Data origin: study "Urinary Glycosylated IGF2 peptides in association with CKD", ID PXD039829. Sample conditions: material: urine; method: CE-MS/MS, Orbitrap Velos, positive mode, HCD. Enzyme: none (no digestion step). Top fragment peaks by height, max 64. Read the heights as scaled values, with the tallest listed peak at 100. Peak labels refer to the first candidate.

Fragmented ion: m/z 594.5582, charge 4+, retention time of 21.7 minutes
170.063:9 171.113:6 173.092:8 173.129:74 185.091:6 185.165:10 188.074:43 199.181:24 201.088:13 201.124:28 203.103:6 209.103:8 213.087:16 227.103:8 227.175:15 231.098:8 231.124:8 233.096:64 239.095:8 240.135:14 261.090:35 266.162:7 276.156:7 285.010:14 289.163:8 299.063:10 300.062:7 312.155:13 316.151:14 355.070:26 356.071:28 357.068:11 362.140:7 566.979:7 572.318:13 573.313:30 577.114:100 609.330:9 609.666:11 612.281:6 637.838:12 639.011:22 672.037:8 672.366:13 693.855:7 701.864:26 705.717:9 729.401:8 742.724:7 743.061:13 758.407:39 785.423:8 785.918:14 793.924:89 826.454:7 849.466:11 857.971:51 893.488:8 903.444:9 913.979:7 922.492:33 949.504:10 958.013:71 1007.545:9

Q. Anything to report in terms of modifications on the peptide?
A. None to report.

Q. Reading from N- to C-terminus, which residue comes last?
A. E, that is, glutamate.

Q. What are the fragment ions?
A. [(826.45, "y6"), (276.16, "y6³⁺"), (573.31, "y8²⁺ +YR"), (637.84, "y9²⁺ +E"), (701.86, "y10²⁺ +Q"), (758.41, "y11²⁺ +L"), (793.92, "y12²⁺ +A"), (857.97, "y13²⁺ +K"), (572.32, "y13³⁺"), (922.49, "y14²⁺ +E"), (958.01, "y15²⁺ +A"), (639.01, "y15³⁺"), (1007.55, "y16²⁺ +V"), (672.04, "y16³⁺"), (705.72, "y17³⁺ +T"), (261.09, "b2 +ME"), (362.14, "b3 +T"), (849.47, "y13-NH3²⁺"), (913.98, "y14-NH3²⁺"), (949.50, "y15-NH3²⁺"), (233.10, "a2"), (171.11, "int VA"), (173.09, "int AE-CO"), (173.13, "int TV-CO"), (201.09, "int AE"), (201.12, "int TV"), (203.10, "int ET-CO"), (213.09, "int ET-H2O"), (231.10, "int ET"), (266.16, "int KH"), (672.37, "y16³⁺ M+1")]

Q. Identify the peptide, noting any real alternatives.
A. METVAEKALQEYRKKHREE 99%